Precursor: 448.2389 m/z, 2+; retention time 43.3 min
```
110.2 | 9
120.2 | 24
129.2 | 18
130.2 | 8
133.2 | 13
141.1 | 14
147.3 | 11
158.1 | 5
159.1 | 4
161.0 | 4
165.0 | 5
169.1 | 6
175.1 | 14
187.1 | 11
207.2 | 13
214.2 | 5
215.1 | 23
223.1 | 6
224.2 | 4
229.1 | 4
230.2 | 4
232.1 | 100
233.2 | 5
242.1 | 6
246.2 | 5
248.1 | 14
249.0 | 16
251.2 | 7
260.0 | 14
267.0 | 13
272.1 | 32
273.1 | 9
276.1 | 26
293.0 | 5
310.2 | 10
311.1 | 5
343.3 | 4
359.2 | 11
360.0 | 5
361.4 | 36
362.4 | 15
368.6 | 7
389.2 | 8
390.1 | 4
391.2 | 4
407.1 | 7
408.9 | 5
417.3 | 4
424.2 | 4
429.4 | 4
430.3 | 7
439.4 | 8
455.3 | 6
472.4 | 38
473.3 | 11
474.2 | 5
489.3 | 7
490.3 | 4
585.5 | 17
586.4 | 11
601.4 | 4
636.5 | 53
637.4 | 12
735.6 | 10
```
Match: C[Carbamidomethyl]VFQLTK
Probability correct: 0.99
Mods: carbamidomethylation on C1; Theoretical neutral mass: 894.4633 Da; Error: -0.1 ppm; Share of listed intensity explained: 49%; Backbone bonds with an ion: 6 of 6; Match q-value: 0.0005; Order not fixed by the main ion series: none
Fragment matches: imm(F) (120.2) | y1-18 (129.2) | a1 (133.2) | y1 (147.3) | a2 (232.1) | b2-18 (242.1) | y2 (248.1) | b2 (260.0) | y3-18 (343.3) | y3 (361.4) | b3-18 (389.2) | parent-18^2 (439.4) | y4-17 (472.4) | y4-17 13C (473.3) | y4 (489.3) | y5 (636.5) | y5 13C (637.4) | y6 (735.6)

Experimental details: Sample organism: Methylorubrum extorquens PA1. Cleaved with trypsin. Fragment spectra were generated by HCD and measured on Orbitrap Fusion. Low-resolution MS/MS; allow 0.5 m/z on fragment masses.